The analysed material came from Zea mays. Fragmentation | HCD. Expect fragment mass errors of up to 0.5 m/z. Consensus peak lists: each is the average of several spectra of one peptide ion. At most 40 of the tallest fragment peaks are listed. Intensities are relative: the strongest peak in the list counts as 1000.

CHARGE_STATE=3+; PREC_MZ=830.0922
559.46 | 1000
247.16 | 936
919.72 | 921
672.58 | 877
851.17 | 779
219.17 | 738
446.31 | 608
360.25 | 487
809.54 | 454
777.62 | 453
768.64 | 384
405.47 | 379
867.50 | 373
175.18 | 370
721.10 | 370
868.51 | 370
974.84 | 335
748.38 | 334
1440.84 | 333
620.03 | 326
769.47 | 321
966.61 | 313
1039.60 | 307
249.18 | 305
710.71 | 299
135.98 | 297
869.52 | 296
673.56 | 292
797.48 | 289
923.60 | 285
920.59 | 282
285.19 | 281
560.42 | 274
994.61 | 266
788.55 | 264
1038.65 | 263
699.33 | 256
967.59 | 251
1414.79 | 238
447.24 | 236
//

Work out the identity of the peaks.
175.18 [y1 +R], 446.31 [y4 +SLA], 559.46 [y5 +I], 672.58 [y6 +L], 809.54 [y7 +H], 405.47 [y7^2+], 923.60 [y8 +N], 994.61 [y9 +A], 620.03 [y11^2+ +DE], 1440.84 [y13 +SD], 721.10 [y13^2+], 777.62 [y14^2+ +L], 851.17 [y15^2+ +F], 919.72 [y16^2+ +H], 797.48 [y20^3+], 247.16 [b2 +VF], 360.25 [b3 +L], 788.55 [b6 +YQH], 219.17 [a2], 710.71 [y18^3+ or b18^3+], 135.98 [immonium Y], 447.24 [y4 M+1], 560.42 [y5 M+1], 673.56 [y6 M+1]

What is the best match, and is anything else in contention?
VFLYQHFLSDDEANHLISLAR
Certainty: 99%
Next best: none

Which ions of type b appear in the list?
b2, b3 and b6.

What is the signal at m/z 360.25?
The ion b3 gives the peak at m/z 360.25; it corresponds to the first 3 residues (VFL), charge 1+.

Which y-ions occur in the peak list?
y1, y4, y5, y6, y7, y8, y9, y11, y13, y14, y15, y16 and y20.

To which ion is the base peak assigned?
The peak at m/z 559.46 is assigned to y5, which represents the last 5 residues (ISLAR), charge 1+.